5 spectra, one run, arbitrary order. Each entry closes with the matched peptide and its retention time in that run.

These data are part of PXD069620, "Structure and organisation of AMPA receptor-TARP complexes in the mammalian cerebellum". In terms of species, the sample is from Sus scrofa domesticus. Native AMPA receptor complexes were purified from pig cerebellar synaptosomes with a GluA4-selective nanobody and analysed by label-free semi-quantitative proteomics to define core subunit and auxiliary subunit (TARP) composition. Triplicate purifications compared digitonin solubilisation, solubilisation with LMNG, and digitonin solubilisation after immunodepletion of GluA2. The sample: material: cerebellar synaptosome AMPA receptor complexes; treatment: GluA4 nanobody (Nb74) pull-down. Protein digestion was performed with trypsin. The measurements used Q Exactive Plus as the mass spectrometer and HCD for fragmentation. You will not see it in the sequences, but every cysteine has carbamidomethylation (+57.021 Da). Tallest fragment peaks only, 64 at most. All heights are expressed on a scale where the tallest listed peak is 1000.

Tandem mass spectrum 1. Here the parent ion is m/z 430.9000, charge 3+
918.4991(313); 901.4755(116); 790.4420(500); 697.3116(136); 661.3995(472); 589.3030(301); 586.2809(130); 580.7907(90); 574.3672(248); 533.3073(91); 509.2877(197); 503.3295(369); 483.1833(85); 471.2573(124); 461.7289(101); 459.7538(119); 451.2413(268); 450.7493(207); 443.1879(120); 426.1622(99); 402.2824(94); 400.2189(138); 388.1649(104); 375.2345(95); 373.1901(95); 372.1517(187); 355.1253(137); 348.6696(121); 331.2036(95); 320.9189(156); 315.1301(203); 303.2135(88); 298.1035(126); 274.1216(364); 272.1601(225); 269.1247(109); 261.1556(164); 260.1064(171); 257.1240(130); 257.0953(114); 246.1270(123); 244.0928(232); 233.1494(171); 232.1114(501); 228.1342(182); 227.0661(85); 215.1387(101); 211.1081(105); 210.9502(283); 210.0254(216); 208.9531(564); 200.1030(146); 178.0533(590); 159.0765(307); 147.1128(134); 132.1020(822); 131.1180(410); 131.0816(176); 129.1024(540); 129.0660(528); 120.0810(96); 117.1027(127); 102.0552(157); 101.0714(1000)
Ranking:
1. LCVQESATVRK	high
Fragment matches:
918.4991(313) = y8; 901.4755(116) = y8-NH3; 790.4420(500) = y7; 697.3116(136) = ?; 661.3995(472) = y6; 589.3030(301) = y10²⁺; 586.2809(130) = ?; 580.7907(90) = y10-NH3²⁺; 574.3672(248) = y5; 533.3073(91) = ?; 509.2877(197) = y9²⁺; 503.3295(369) = y4; 483.1833(85) = ?; 471.2573(124) = ?; 461.7289(101) = ?; 459.7538(119) = y8²⁺; 451.2413(268) = y8-NH3²⁺; 450.7493(207) = y8-H2O²⁺; 443.1879(120) = ?; 426.1622(99) = ?; 402.2824(94) = y3; 400.2189(138) = ?; 388.1649(104) = internal CVQ; 375.2345(95) = ?; 373.1901(95) = b3; 372.1517(187) = ?; 355.1253(137) = ?; 348.6696(121) = ?; 331.2036(95) = y6²⁺; 320.9189(156) = ?; 315.1301(203) = ?; 303.2135(88) = y2; 298.1035(126) = ?; 274.1216(364) = b2; 272.1601(225) = internal ATV; 269.1247(109) = ?; 261.1556(164) = ?; 260.1064(171) = ?; 257.1240(130) = ?; 257.0953(114) = ?; 246.1270(123) = a2; 244.0928(232) = ?; 233.1494(171) = ?; 232.1114(501) = ?; 228.1342(182) = ?; 227.0661(85) = ?; 215.1387(101) = ?; 211.1081(105) = ?; 210.9502(283) = ?; 210.0254(216) = ?; 208.9531(564) = ?; 200.1030(146) = ?; 178.0533(590) = ?; 159.0765(307) = ?; 147.1128(134) = y1; 132.1020(822) = ?; 131.1180(410) = ?; 131.0816(176) = ?; 129.1024(540) = y1-H2O; 129.0660(528) = ?; 120.0810(96) = ?; 117.1027(127) = ?; 102.0552(157) = Imm-E; 101.0714(1000) = Imm-Q
Recorded at 21.2 min

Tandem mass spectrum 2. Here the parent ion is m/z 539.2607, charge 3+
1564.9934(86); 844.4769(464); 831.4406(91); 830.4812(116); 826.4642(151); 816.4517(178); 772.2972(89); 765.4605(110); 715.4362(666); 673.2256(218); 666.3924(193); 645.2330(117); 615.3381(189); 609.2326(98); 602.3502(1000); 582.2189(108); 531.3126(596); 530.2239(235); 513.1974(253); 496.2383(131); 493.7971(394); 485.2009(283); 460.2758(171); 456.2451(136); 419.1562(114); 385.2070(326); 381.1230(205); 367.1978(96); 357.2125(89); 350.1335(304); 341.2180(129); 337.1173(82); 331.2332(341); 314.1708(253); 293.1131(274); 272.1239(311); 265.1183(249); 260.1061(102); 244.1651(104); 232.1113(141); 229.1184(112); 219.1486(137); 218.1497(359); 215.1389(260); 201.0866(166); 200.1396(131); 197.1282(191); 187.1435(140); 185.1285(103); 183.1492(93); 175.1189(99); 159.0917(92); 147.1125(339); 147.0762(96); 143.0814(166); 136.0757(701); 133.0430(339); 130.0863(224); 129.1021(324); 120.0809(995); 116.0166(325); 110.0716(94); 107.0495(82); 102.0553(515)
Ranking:
1. YEGYCVELAAEIAK	high
Fragment matches:
1564.9934(86) = ?; 844.4769(464) = y8; 831.4406(91) = ?; 830.4812(116) = ?; 826.4642(151) = y8-H2O; 816.4517(178) = ?; 772.2972(89) = b6; 765.4605(110) = ?; 715.4362(666) = y7; 673.2256(218) = b5; 666.3924(193) = ?; 645.2330(117) = a5; 615.3381(189) = ?; 609.2326(98) = ?; 602.3502(1000) = y6; 582.2189(108) = ?; 531.3126(596) = y5; 530.2239(235) = ?; 513.1974(253) = b4; 496.2383(131) = ?; 493.7971(394) = ?; 485.2009(283) = a4; 460.2758(171) = y4; 456.2451(136) = ?; 419.1562(114) = ?; 385.2070(326) = internal ELAA; 381.1230(205) = internal GYC; 367.1978(96) = ?; 357.2125(89) = ?; 350.1335(304) = b3; 341.2180(129) = ?; 337.1173(82) = ?; 331.2332(341) = y3; 314.1708(253) = internal ELA; 293.1131(274) = b2; 272.1239(311) = internal AAE; 265.1183(249) = a2; 260.1061(102) = internal CV; 244.1651(104) = ?; 232.1113(141) = internal CV-CO; 229.1184(112) = internal VE; 219.1486(137) = ?; 218.1497(359) = y2; 215.1389(260) = ?; 201.0866(166) = internal AE; 200.1396(131) = y2-H2O; 197.1282(191) = ?; 187.1435(140) = ?; 185.1285(103) = internal LA; 183.1492(93) = ?; 175.1189(99) = ?; 159.0917(92) = ?; 147.1125(339) = y1; 147.0762(96) = ?; 143.0814(166) = internal AA; 136.0757(701) = Imm-Y; 133.0430(339) = Imm-C(cam); 130.0863(224) = y1-NH3; 129.1021(324) = y1-H2O; 120.0809(995) = ?; 116.0166(325) = ?; 110.0716(94) = ?; 107.0495(82) = ?; 102.0553(515) = Imm-E
Recorded at 70.6 min

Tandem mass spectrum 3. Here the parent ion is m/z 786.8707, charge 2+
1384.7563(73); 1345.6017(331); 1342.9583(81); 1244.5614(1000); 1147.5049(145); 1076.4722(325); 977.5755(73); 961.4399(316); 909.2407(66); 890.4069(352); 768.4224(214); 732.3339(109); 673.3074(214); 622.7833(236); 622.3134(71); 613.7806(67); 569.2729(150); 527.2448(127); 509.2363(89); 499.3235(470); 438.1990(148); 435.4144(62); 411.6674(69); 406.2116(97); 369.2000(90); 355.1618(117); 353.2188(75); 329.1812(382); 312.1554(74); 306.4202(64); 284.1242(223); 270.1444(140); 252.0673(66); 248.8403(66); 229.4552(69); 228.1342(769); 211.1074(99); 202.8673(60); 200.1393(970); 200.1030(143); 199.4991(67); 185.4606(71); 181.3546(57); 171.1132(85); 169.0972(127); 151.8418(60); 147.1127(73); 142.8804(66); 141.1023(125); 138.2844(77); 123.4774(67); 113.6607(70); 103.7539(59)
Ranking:
1. NITPADAGTYYCVK	high
Fragment matches:
1384.7563(73) = ?; 1345.6017(331) = y12; 1342.9583(81) = ?; 1244.5614(1000) = y11; 1147.5049(145) = y10; 1076.4722(325) = y9; 977.5755(73) = ?; 961.4399(316) = y8; 909.2407(66) = ?; 890.4069(352) = y7; 768.4224(214) = ?; 732.3339(109) = y5; 673.3074(214) = y12²⁺; 622.7833(236) = y11²⁺; 622.3134(71) = ?; 613.7806(67) = y11-H2O²⁺; 569.2729(150) = y4; 527.2448(127) = ?; 509.2363(89) = ?; 499.3235(470) = ?; 438.1990(148) = ?; 435.4144(62) = ?; 411.6674(69) = ?; 406.2116(97) = y3; 369.2000(90) = ?; 355.1618(117) = internal PADA; 353.2188(75) = ?; 329.1812(382) = b3; 312.1554(74) = b3-NH3; 306.4202(64) = ?; 284.1242(223) = internal PAD; 270.1444(140) = internal TPA; 252.0673(66) = ?; 248.8403(66) = ?; 229.4552(69) = ?; 228.1342(769) = b2; 211.1074(99) = b2-NH3; 202.8673(60) = ?; 200.1393(970) = a2; 200.1030(143) = ?; 199.4991(67) = ?; 185.4606(71) = ?; 181.3546(57) = ?; 171.1132(85) = ?; 169.0972(127) = internal PA; 151.8418(60) = ?; 147.1127(73) = y1; 142.8804(66) = ?; 141.1023(125) = internal PA-CO; 138.2844(77) = ?; 123.4774(67) = ?; 113.6607(70) = ?; 103.7539(59) = ?
Recorded at 51.2 min

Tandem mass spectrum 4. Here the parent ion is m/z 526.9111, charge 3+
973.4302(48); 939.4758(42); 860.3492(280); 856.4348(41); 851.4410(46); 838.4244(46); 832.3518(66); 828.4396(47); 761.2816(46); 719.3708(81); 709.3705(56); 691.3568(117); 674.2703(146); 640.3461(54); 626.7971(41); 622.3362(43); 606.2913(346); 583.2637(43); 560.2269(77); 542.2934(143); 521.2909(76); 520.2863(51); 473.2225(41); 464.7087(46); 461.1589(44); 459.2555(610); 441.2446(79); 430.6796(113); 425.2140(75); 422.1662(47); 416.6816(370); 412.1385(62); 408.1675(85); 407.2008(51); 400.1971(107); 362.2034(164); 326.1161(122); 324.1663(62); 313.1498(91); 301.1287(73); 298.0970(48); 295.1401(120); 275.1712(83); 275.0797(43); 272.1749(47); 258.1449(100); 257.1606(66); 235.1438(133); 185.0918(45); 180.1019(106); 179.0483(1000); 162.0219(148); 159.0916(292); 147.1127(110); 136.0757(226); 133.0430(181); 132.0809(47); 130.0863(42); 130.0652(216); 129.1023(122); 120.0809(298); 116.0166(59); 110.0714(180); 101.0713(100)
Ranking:
1. VYHCNWLM[Oxidation]PSQK	high
Fragment matches:
973.4302(48) = b7; 939.4758(42) = ?; 860.3492(280) = b6; 856.4348(41) = ?; 851.4410(46) = ?; 838.4244(46) = ?; 832.3518(66) = a6; 828.4396(47) = ?; 761.2816(46) = ?; 719.3708(81) = y6; 709.3705(56) = ?; 691.3568(117) = ?; 674.2703(146) = b5; 640.3461(54) = ?; 626.7971(41) = ?; 622.3362(43) = ?; 606.2913(346) = y5; 583.2637(43) = ?; 560.2269(77) = b4; 542.2934(143) = y5-CH4SO; 521.2909(76) = ?; 520.2863(51) = ?; 473.2225(41) = ?; 464.7087(46) = ?; 461.1589(44) = internal YHC; 459.2555(610) = y4; 441.2446(79) = y4-H2O; 430.6796(113) = b6²⁺; 425.2140(75) = ?; 422.1662(47) = b6-NH3²⁺; 416.6816(370) = ?; 412.1385(62) = internal HCN; 408.1675(85) = ?; 407.2008(51) = ?; 400.1971(107) = b3; 362.2034(164) = y3; 326.1161(122) = ?; 324.1663(62) = ?; 313.1498(91) = internal PSQ; 301.1287(73) = internal YH; 298.0970(48) = internal HC; 295.1401(120) = internal PSQ-H2O; 275.1712(83) = y2; 275.0797(43) = internal CN; 272.1749(47) = ?; 258.1449(100) = y2-NH3; 257.1606(66) = y2-H2O; 235.1438(133) = a2; 185.0918(45) = internal PS; 180.1019(106) = ?; 179.0483(1000) = ?; 162.0219(148) = ?; 159.0916(292) = Imm-W; 147.1127(110) = y1; 136.0757(226) = Imm-Y; 133.0430(181) = Imm-C(cam); 132.0809(47) = ?; 130.0863(42) = y1-NH3; 130.0652(216) = ?; 129.1023(122) = y1-H2O; 120.0809(298) = ?; 116.0166(59) = ?; 110.0714(180) = Imm-H; 101.0713(100) = Imm-Q
Recorded at 47.2 min

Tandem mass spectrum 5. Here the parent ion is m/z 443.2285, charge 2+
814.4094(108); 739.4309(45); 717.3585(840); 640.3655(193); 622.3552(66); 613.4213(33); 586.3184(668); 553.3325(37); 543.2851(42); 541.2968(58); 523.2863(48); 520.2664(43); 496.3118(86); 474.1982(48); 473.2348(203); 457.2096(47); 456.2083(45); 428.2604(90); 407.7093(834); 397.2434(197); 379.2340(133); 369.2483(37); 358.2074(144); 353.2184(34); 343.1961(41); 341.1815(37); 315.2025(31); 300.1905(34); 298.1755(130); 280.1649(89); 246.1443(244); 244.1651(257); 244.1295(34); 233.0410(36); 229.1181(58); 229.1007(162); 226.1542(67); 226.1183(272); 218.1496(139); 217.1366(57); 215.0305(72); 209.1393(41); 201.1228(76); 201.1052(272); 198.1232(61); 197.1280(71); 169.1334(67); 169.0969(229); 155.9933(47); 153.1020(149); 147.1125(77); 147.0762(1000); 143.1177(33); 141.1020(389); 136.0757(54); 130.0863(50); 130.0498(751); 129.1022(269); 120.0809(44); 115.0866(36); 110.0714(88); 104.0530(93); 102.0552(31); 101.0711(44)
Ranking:
1. APMIDNPK	high
Fragment matches:
814.4094(108) = y7; 739.4309(45) = ?; 717.3585(840) = y6; 640.3655(193) = ?; 622.3552(66) = ?; 613.4213(33) = ?; 586.3184(668) = y5; 553.3325(37) = ?; 543.2851(42) = ?; 541.2968(58) = ?; 523.2863(48) = ?; 520.2664(43) = ?; 496.3118(86) = ?; 474.1982(48) = internal MIDN; 473.2348(203) = y4; 457.2096(47) = internal PMID; 456.2083(45) = y4-NH3; 428.2604(90) = ?; 407.7093(834) = y7²⁺; 397.2434(197) = ?; 379.2340(133) = ?; 369.2483(37) = ?; 358.2074(144) = y3; 353.2184(34) = ?; 343.1961(41) = ?; 341.1815(37) = y3-NH3; 315.2025(31) = ?; 300.1905(34) = ?; 298.1755(130) = ?; 280.1649(89) = ?; 246.1443(244) = ?; 244.1651(257) = y2; 244.1295(34) = ?; 233.0410(36) = ?; 229.1181(58) = internal ID; 229.1007(162) = internal PM; 226.1542(67) = y2-H2O; 226.1183(272) = ?; 218.1496(139) = ?; 217.1366(57) = ?; 215.0305(72) = ?; 209.1393(41) = ?; 201.1228(76) = internal ID-CO; 201.1052(272) = internal PM-CO; 198.1232(61) = ?; 197.1280(71) = ?; 169.1334(67) = ?; 169.0969(229) = b2; 155.9933(47) = ?; 153.1020(149) = ?; 147.1125(77) = y1; 147.0762(1000) = ?; 143.1177(33) = ?; 141.1020(389) = a2; 136.0757(54) = ?; 130.0863(50) = y1-NH3; 130.0498(751) = ?; 129.1022(269) = y1-H2O; 120.0809(44) = ?; 115.0866(36) = ?; 110.0714(88) = ?; 104.0530(93) = Imm-M; 102.0552(31) = ?; 101.0711(44) = ?
Recorded at 21.8 min